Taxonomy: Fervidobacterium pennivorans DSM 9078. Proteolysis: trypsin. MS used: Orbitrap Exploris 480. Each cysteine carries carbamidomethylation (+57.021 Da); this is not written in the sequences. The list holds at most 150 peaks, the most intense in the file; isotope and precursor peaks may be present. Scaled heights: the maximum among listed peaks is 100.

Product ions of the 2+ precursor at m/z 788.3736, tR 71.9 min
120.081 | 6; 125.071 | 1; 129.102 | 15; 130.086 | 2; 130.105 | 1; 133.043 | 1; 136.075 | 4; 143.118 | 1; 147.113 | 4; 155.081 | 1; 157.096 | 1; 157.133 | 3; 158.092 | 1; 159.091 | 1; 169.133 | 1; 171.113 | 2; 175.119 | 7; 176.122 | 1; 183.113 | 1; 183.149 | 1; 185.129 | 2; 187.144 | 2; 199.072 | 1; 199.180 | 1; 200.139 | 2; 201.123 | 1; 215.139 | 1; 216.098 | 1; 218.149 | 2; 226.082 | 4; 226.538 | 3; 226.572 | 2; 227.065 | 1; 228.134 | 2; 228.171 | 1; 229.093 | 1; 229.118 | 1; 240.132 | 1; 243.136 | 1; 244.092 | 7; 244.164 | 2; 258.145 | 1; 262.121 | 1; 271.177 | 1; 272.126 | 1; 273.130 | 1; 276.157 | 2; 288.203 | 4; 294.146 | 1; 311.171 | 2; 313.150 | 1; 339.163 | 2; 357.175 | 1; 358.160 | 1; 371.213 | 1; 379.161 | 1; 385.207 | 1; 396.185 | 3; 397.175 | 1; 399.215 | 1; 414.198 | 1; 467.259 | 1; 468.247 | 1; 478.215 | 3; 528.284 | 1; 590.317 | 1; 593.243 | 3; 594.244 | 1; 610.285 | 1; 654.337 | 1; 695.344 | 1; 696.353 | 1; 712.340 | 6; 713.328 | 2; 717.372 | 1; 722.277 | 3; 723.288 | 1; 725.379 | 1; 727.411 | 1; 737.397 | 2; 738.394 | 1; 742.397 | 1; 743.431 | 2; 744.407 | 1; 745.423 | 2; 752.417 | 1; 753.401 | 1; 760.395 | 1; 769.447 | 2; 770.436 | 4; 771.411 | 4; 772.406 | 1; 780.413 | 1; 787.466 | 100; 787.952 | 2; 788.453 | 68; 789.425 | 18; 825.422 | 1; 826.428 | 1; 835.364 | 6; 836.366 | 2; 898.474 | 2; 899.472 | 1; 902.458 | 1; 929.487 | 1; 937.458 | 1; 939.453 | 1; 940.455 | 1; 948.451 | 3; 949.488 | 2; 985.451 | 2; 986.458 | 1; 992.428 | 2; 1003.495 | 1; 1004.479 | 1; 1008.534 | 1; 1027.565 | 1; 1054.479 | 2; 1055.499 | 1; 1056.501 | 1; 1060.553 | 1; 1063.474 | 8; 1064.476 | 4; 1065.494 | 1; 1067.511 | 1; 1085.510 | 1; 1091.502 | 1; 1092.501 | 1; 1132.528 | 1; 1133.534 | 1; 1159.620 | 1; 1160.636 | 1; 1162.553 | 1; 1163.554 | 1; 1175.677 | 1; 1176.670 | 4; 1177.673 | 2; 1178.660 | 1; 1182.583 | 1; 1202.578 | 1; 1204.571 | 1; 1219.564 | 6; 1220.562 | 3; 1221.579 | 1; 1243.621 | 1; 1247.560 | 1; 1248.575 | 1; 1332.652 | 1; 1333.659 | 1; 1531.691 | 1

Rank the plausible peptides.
{"ENLGVDILEDSDEK": "99%"}

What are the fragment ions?
mz,ion
129.102,y1-H2O+
130.086,y1-NH3+
130.105,y1-H2O+ iso1
147.113,y1+
216.098,a2+
226.082,b2-H2O+
227.065,b2-NH3+
244.092,b2+
258.145,y2-H2O+
272.126,internal-GVD
276.157,y2+
339.163,b3-H2O+
357.175,b3+
358.160,internal-LED
385.207,internal-LGVD
396.185,b4-H2O+
397.175,b4-NH3+
414.198,b4+
478.215,y4+
593.243,y5+
594.244,y5+ iso1
610.285,y11++
722.277,y6+
835.364,y7+
836.366,y7+ iso1
948.451,y8+
1063.474,y9+
1064.476,y9+ iso1
1162.553,y10+
1163.554,y10+ iso1
1219.564,y11+
1220.562,y11+ iso1
1332.652,y12+
1333.659,y12+ iso1

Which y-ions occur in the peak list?
y1, y2, y4, y5, y6, y7, y8, y9, y10, y11 and y12.